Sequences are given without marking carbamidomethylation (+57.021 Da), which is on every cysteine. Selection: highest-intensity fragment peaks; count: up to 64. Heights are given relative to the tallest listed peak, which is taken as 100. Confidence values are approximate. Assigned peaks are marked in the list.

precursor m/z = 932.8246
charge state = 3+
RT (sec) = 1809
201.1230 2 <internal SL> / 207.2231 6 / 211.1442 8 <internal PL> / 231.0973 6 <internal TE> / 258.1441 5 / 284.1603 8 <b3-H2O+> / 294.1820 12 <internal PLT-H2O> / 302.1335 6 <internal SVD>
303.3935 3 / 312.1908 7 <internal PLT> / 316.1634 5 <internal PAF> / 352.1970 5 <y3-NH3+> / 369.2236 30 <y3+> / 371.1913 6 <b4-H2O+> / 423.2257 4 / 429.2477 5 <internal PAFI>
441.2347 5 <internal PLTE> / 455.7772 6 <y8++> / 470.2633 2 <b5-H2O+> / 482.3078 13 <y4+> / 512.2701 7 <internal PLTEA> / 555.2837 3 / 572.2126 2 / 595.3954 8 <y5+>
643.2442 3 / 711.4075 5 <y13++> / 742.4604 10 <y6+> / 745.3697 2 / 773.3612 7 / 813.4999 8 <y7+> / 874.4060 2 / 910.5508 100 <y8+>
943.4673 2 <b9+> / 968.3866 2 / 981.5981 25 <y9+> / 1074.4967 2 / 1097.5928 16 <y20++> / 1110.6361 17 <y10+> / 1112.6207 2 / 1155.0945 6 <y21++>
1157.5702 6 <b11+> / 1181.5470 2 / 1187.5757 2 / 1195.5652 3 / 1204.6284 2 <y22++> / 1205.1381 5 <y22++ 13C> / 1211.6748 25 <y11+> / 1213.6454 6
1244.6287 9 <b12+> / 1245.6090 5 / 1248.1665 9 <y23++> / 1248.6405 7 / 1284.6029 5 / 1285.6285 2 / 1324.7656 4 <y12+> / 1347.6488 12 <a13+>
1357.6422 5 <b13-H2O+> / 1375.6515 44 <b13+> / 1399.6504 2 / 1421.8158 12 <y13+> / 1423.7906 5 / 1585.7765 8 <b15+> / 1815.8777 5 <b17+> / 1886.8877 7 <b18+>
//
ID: TSLSVDPSRVDSMPLTEAPAFILPPR (secure)
PTMs: none
Formula: C124H202N32O39S
Precursor mass error: -0.3 ppm
Matched intensity: 86%
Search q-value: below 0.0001

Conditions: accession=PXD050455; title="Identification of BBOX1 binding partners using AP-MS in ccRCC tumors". The specimen is from Homo sapiens. The sample: material: cell-derived xenograft tumor; extract: HA-agarose immunoprecipitate, tryptic digest. Cleavage enzyme: trypsin. Instrument used: Q Exactive HF. Fragmentation used: HCD.